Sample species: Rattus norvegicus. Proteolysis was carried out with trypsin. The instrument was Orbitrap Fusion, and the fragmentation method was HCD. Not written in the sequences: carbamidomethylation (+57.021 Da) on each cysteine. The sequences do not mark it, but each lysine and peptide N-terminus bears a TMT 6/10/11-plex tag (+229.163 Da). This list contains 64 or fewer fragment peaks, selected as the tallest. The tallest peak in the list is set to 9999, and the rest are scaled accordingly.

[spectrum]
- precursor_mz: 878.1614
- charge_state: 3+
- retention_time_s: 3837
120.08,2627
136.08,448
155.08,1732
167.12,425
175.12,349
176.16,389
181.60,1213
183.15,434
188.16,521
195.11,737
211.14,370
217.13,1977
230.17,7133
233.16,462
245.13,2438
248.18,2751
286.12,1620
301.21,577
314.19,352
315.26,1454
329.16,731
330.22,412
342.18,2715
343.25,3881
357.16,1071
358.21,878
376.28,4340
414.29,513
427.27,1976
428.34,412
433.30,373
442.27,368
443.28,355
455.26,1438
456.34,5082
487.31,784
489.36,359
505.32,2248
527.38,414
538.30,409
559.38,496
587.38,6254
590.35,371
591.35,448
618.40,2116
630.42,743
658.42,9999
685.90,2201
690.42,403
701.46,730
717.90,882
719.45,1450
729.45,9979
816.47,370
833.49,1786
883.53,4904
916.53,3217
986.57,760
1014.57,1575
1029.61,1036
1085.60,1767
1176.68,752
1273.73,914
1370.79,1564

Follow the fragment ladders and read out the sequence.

The neutral mass is 2631.462 Da for the 3+ precursor at m/z 878.1614.

We read the y series from the C-terminus, starting from water plus a proton (19.018):
y1 376.28: +357.26 = K(+229.16)
y2 505.32: +129.04 = E
y3 618.40: +113.08 = L/I
y4 719.45: +101.05 = T
y5 833.49: +114.04 = N
From: last y ion; to: whole peptide (MH+); difference: 1798.98 = a gap (residues unknown)

The b ions, taken from the N-terminus, build up from a proton (1.007):
b1 343.25: +342.24 = L/I with the terminal +229.16
b2 456.34: +113.09 = L/I
b3 587.38: +131.04 = M
b4 658.42: +71.04 = A
b5 729.45: +71.03 = A
b7 883.53: +154.08 = a mass that would fit G + P
b8 1014.57: +131.04 = M
b9 1085.60: +71.03 = A

Between the cleavages of b 1085.60 and y 833.49, by the precursor mass: 714.39 = a gap (residues unknown)

Together the steps give LLMAA{154.08}MA{714.39}NTLEK, with each open stretch written as its mass. Each L may be isoleucine.

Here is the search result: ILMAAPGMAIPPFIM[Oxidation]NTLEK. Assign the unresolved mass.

The gap of 154.08 is PG, calculated 154.074.
The gap of 714.39 is IPPFIM[Oxidation], calculated 714.377.
Total: 2631.461 Da calculated, 2631.462 Da from the precursor.

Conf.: 99%
Fragment matches:
376.28: y1
505.32: y2
618.40: y3
719.45: y4
833.49: y5
717.90: y10++
343.25: b1
456.34: b2
587.38: b3
658.42: b4
729.45: b5
883.53: b7
1014.57: b8
1085.60: b9
487.31: y2-H2O
816.47: y5-NH3
916.53: y6-CH4SO
1029.61: y7-CH4SO
538.30: y7-H2O++
1176.68: y8-CH4SO
1273.73: y9-CH4SO
1370.79: y10-CH4SO
685.90: y10-CH4SO++
315.26: a1
428.34: a2
559.38: a3
630.42: a4
701.46: a5
986.57: a8
155.08: internal PG
167.12: internal PP-CO
183.15: internal IP-CO
195.11: internal PP
211.14: internal IP
217.13: internal PF-CO
245.13: internal PF
286.12: internal PGM
342.18: internal PPF
357.16: internal APGM
358.21: internal PFI
455.26: internal IPPF
120.08: immonium F
230.17: whole tag